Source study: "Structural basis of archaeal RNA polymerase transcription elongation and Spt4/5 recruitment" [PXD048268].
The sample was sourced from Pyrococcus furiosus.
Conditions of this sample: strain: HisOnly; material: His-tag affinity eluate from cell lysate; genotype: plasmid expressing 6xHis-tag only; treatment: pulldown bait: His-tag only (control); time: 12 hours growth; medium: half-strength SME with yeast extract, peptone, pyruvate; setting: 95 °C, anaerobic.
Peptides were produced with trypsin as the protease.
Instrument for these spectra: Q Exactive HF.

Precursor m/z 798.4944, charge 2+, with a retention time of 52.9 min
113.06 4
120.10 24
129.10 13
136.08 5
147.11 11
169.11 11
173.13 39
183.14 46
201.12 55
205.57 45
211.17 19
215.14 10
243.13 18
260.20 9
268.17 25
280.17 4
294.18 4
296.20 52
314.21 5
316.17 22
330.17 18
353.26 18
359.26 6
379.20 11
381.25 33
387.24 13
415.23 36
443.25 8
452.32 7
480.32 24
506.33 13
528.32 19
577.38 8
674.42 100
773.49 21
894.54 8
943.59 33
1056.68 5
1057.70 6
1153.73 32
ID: ISIEPLGLVPAFVLK
Posterior probability: 99%
PTMs: none
Formula: C78H130N16O19
Calculated mass: 1594.9698 Da
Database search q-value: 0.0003
Neutral mass: 1594.974 Da
Ions assigned: y1-H2O 129.10 | y1 147.11 | a2 173.13 | b2 201.12 | internal IE-CO 215.14 | internal IE 243.13 | y2 260.20 | internal PLG 268.17 | b3-H2O 296.20 | b3 314.21 | internal PAF 316.17 | internal SIE 330.17 | y3 359.26 | internal PLGL 381.25 | internal VPAF 415.23 | b4 443.25 | internal PLGLV 480.32 | y4 506.33 | internal PAFVL 528.32 | y5 577.38 | y6 674.42 | y7 773.49 | y9 943.59 | y10 1056.68 | y11 1153.73